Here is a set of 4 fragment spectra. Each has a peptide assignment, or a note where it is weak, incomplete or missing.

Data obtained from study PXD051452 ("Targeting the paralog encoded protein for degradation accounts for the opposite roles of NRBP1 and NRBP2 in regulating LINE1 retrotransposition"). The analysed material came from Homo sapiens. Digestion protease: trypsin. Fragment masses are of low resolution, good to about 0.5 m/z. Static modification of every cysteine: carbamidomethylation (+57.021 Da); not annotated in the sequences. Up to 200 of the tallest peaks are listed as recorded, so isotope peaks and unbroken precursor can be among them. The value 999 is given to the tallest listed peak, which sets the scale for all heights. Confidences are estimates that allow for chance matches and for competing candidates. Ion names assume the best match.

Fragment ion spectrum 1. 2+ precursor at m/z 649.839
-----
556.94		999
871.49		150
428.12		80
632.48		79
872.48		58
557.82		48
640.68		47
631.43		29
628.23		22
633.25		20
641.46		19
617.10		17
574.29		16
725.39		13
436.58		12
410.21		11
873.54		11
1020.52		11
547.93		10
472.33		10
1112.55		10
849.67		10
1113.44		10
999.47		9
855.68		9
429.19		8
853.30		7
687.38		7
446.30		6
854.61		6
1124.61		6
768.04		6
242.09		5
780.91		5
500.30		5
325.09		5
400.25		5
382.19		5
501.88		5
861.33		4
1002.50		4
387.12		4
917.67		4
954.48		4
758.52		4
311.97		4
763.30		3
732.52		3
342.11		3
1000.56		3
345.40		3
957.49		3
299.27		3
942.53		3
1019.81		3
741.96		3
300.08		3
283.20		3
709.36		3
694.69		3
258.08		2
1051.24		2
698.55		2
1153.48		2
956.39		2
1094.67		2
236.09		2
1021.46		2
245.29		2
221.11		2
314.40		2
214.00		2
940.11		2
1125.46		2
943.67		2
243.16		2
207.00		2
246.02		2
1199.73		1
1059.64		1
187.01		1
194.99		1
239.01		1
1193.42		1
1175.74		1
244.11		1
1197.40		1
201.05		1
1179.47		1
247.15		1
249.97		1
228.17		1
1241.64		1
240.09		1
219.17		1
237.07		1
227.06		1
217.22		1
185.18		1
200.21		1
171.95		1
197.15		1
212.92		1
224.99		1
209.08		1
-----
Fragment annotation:
ion	m/z
b5	628.23
prec-H2O^2	640.68
y8	871.49
y8 13C	872.48
Peptide call: [+42.0106]-EKQLSPEAQAR, unlikely, 35% or something else, likely, 65%

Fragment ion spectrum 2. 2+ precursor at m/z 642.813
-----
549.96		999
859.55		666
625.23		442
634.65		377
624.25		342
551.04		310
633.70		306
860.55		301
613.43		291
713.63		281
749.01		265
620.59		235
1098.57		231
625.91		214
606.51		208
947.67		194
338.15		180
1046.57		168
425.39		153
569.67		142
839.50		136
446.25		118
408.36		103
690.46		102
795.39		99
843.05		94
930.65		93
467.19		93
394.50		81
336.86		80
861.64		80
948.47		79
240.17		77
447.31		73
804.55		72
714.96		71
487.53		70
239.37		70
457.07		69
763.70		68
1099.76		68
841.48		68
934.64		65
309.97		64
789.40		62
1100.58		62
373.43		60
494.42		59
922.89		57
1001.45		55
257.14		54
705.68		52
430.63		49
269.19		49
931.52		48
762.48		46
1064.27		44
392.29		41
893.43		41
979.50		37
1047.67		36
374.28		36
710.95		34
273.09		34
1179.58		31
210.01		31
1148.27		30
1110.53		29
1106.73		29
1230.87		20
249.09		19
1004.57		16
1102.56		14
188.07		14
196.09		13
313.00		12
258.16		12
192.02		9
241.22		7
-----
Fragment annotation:
ion	m/z
b2	239.37
b3	338.15
y4	446.25
b4	467.19
prec-H2O^2	633.70
y6	690.46
b7	839.50
y8	947.67
y9	1046.57
y9 13C	1047.67
b10	1110.53
Peptide call: THVEKEDGE[+14.0157]AR, probable, 85% or something else, unlikely, 15%
Modifications: methylation on E9
Elemental formula: C52H85N17O21
Protein's organism: Homo sapiens

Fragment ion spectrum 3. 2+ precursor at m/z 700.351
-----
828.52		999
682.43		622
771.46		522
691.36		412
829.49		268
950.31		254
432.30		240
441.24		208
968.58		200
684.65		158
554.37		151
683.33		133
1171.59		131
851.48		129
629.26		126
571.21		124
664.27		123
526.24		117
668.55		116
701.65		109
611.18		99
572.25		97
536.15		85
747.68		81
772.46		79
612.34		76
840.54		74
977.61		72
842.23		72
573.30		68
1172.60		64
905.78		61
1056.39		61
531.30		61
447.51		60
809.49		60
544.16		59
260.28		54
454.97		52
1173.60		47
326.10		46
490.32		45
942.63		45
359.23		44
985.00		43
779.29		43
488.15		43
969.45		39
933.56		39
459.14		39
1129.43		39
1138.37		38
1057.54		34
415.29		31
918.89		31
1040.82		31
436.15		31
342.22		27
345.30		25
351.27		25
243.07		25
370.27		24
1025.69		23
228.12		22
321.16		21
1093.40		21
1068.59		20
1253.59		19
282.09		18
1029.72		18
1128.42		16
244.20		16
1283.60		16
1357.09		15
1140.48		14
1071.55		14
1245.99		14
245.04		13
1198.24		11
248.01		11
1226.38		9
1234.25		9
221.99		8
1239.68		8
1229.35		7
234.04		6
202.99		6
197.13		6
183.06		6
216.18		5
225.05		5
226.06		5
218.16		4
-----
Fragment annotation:
ion	m/z
y2	260.28
b3-H2O	326.10
y4-NH3	415.29
y4	432.30
b4-H2O	441.24
b4	459.14
y5	531.30
b5-H2O	554.37
b5	572.25
b6-H2O	611.18
b6	629.26
prec-H2O^2	691.36
y7	771.46
y7 13C	772.46
y8	828.52
y8 13C	829.49
b8-H2O	851.48
b9	968.58
b9 13C	969.45
y11	1171.59
y11 13C	1172.60
Peptide call: EVDDLGPE[+14.0157]VGDIK, probable, 90%
Modifications: methylation on E8
Elemental formula: C60H98N14O24
Protein's organism: Homo sapiens

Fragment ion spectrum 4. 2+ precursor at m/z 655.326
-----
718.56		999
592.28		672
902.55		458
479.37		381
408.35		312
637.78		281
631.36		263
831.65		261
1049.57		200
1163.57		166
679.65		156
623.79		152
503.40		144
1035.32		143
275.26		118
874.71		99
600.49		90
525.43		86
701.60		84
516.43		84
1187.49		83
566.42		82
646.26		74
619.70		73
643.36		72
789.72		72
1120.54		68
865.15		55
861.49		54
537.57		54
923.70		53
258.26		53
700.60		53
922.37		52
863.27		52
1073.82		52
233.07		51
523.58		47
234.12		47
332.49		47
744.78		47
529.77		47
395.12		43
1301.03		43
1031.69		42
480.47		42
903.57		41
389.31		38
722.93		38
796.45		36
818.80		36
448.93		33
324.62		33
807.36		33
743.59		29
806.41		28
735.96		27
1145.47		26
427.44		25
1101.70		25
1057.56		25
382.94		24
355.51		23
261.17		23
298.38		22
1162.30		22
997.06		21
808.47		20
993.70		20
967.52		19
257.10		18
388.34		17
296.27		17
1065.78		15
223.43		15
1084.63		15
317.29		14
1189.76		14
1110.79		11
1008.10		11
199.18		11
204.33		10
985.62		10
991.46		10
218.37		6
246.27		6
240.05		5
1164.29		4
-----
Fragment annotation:
ion	m/z
a2	233.07
y2-NH3	258.26
b2	261.17
y2	275.26
y3	388.34
b3	408.35
b4	479.37
b4 13C	480.47
y4	503.40
y9-H2O^2	516.43
y9^2	525.43
b5	592.28
y5	631.36
y6	718.56
b7	807.36
b7 13C	808.47
y7	831.65
y8	902.55
y8 13C	903.57
b8	922.37
y9-H2O	1031.69
b9	1035.32
y9	1049.57
b10-H2O	1145.47
b10	1163.57
Peptide call: [+26.0157]-SFM[+15.9949]ALSQDIQK, probable, 90%
Modifications: an acetaldehyde adduct on the N-terminus and oxidation on M3
Protein's organism: Homo sapiens